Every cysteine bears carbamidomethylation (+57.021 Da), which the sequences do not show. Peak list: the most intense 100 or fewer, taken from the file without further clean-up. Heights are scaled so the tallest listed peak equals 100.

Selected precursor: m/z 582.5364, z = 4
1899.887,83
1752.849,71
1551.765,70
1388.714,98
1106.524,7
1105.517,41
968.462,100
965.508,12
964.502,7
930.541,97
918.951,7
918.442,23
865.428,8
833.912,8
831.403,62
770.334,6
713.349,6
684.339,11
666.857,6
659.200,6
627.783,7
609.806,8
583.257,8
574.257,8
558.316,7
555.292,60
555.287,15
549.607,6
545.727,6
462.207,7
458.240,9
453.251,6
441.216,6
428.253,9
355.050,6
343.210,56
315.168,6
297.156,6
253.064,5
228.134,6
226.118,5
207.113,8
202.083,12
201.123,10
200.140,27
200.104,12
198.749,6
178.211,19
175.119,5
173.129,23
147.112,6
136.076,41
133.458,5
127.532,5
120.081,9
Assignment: LSNIM(+15.99)SNYGLLHHFEPDAPR (prob. 99%)
Formula: C103H155N29O31S | Error: +0.0 ppm | Bond coverage: 15 of 19 | Protein match: Alpha-2-macroglobulin receptor-associated protein (LOC113496681, A0A7E5VTW7) | Location: 105-124 | Organism: Trichoplusia ni | Precursor neutral mass: 2326.116 Da | Order not shown by the fragments: L1-S2, S6-N7, G9-L10, A18-P19
Explained peaks: immonium F = 120.08, immonium Y = 136.08, a2 = 173.13, y1 = 175.12, internal NI-CO = 200.14, b2 = 201.12, internal SN = 202.08, internal NI = 228.13, b3-H2O = 297.16, b3 = 315.17, y3 = 343.21, b4 = 428.25, y4-NH3 = 441.22, y4 = 458.24, y5 = 555.29, y10^2 = 609.81, y6 = 684.34, y7 = 831.40, y8 = 968.46, y9 = 1105.52, y9 isotope = 1106.52, y12 = 1388.71, y13 = 1551.77, y15 = 1752.85, y16 = 1899.89

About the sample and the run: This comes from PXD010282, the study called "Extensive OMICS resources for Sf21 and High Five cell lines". The study covers Spodoptera frugiperda and Trichoplusia ni. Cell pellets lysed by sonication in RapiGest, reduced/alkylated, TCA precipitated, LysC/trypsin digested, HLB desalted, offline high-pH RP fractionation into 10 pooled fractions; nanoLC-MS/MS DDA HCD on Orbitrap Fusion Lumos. Sample details: strain: High Five; material: cells; extract: tryptic peptides, high pH reversed-phase prefractionated; method: MaxQuant Andromeda peak list, HCD FTMS. The sample was digested using trypsin. Fragments with a clear isotope pattern were recalculated as singly charged ions.